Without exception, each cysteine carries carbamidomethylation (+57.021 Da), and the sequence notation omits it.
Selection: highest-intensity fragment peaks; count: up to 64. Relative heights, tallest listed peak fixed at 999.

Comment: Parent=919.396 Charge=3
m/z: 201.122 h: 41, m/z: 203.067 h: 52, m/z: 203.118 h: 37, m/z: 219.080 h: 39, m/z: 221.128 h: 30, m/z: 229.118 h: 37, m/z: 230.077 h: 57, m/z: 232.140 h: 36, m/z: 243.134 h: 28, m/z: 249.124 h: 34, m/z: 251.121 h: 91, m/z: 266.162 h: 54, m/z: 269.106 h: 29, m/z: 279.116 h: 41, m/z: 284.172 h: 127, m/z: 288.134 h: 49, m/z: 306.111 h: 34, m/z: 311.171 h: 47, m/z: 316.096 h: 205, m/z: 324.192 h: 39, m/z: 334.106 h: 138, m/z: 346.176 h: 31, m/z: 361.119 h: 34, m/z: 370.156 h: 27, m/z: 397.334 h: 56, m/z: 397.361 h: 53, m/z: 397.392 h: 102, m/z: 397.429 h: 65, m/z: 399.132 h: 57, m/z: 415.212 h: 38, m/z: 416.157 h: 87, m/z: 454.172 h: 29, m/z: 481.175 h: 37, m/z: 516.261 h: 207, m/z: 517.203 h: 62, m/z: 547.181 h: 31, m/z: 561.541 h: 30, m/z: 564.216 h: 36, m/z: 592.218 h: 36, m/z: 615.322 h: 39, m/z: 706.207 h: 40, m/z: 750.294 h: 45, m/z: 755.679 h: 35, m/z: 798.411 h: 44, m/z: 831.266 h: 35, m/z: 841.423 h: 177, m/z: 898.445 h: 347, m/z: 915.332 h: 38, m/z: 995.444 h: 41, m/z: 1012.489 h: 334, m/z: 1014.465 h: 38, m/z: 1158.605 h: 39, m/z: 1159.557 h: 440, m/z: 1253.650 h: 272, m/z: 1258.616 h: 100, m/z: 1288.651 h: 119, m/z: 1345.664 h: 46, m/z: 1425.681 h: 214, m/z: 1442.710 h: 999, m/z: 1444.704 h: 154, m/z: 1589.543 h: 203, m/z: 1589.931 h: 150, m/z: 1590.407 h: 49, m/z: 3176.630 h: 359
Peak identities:
m/z 201.12: internal VT
m/z 203.07: b2
m/z 219.08: internal SM
m/z 221.13: internal FT-CO
m/z 229.12: internal EV
m/z 230.08: internal ND
m/z 249.12: internal FT
m/z 251.12: internal MF-CO
m/z 266.16: y2-H2O
m/z 269.11: internal MH
m/z 279.12: internal MF
m/z 284.17: y2
m/z 288.13: internal TW
m/z 306.11: a3
m/z 316.10: b3-H2O
m/z 334.11: b3
m/z 361.12: internal NDM
m/z 370.16: internal TMH
m/z 415.21: y3
m/z 416.16: internal WND
m/z 481.18: b4
m/z 516.26: y4
m/z 517.20: internal TWND
m/z 564.22: b5-H2O
m/z 750.29: b6-H2O
m/z 841.42: y7
m/z 898.45: y8
m/z 1012.49: y9
m/z 1159.56: y10
m/z 1258.62: y11
m/z 1345.66: y12
m/z 1425.68: y13-NH3
m/z 1442.71: y13
Sequence: DSMFTWNDMGEPSVFNGPEVTMHK
P(correct): 0.99
Molecular formula: C120H174N30O39S3
Calculated monoisotopic mass: 2755.1717 Da
Matched intensity: 65%
Bond coverage: 13 of 23
Neutral mass: 2755.166 Da

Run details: The sample is from Schistosoma mansoni. Sample details: material: esophageal fragment; time: adult, 45 days after mouse infection. Proteins were digested with trypsin.